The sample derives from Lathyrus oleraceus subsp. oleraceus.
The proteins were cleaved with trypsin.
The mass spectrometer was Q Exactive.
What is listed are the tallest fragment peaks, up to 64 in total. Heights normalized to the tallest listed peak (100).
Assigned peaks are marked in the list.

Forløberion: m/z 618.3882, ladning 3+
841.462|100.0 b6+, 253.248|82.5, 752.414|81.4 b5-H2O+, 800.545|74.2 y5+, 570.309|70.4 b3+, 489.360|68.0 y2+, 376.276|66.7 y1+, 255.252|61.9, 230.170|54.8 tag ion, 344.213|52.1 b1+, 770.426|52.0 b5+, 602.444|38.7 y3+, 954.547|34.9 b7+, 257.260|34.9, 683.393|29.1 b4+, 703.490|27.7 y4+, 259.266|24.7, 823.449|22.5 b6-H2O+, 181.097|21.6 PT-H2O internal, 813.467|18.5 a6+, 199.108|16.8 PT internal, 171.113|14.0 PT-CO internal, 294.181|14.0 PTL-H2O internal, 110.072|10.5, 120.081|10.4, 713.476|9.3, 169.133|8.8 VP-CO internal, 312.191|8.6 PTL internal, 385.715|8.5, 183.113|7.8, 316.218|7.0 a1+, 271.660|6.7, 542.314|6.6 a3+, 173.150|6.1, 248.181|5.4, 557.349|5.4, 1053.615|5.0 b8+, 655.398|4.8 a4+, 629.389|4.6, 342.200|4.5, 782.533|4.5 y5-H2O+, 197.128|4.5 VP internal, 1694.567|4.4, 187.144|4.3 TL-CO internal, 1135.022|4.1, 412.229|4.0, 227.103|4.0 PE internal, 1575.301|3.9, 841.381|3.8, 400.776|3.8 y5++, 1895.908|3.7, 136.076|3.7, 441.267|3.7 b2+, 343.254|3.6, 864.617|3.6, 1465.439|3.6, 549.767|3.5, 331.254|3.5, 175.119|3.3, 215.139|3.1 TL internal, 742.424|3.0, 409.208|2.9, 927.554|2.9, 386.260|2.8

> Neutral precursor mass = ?
It comes to 1852.143 Da, via (m/z − 1.00728) × 3.

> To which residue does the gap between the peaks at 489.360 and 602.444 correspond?
The residue mass of leucine or isoleucine (L/I) is 113.084, which matches the gap of 113.084.

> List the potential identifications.
(tmt)-NPEISALVPTLLK(tmt) [0.99]

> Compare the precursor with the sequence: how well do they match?
Theoretical m/z = 618.3886, thus error = -0.6 ppm.

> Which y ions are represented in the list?
y1, y2, y3, y4 and y5.

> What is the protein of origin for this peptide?
TOG domain-containing protein (KIW84_030259, A0A9D5AZ25, Pisum sativum), residues 1534 to 1546.